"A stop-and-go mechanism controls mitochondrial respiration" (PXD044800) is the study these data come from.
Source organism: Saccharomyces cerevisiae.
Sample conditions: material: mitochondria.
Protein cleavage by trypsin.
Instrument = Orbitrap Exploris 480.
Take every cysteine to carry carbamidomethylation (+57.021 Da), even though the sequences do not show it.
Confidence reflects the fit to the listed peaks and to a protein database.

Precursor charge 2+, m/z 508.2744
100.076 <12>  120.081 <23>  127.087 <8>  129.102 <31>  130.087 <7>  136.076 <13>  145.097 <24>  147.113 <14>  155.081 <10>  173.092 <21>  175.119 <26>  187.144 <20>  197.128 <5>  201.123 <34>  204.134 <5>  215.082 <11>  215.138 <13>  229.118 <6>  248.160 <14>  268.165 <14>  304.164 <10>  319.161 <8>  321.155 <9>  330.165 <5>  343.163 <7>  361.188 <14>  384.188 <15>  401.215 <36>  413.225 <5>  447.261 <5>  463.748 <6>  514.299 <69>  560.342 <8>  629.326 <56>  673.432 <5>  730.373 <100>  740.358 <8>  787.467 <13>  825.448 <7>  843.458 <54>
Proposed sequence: ATLTDLPER
Confidence: 0.99
PTMs: none
Calculated monoisotopic mass: 1014.5346 Da
Mass error: -0.3 ppm
Share of listed intensity explained: 72%
Source protein: Cytochrome c oxidase subunit 5B, mitochondrial (COX5B, P00425)
Organism: Saccharomyces cerevisiae
Order not shown by the fragments: A1-T2
Peaks accounted for:
100.076 <12>(?)  120.081 <23>(?)  127.087 <8>(?)  129.102 <31>(?)  130.087 <7>(?)  136.076 <13>(?)  145.097 <24>(a2+)  147.113 <14>(?)  155.081 <10>(b2-H2O+)  173.092 <21>(b2+)  175.119 <26>(y1+)  187.144 <20>(TL-CO internal)  197.128 <5>(TL-H2O internal)  201.123 <34>(DL-CO internal)  204.134 <5>(?)  215.082 <11>(?)  215.138 <13>(TL internal)  229.118 <6>(DL internal)  248.160 <14>(?)  268.165 <14>(b3-H2O+)  304.164 <10>(y2+)  319.161 <8>(?)  321.155 <9>(?)  330.165 <5>(LTD internal)  343.163 <7>(?)  361.188 <14>(?)  384.188 <15>(y3-NH3+)  401.215 <36>(y3+)  413.225 <5>(y7-H2O++)  447.261 <5>(?)  463.748 <6>(y8-H2O++)  514.299 <69>(y4+)  560.342 <8>(?)  629.326 <56>(y5+)  673.432 <5>(?)  730.373 <100>(y6+)  740.358 <8>(?)  787.467 <13>(?)  825.448 <7>(y7-H2O+)  843.458 <54>(y7+)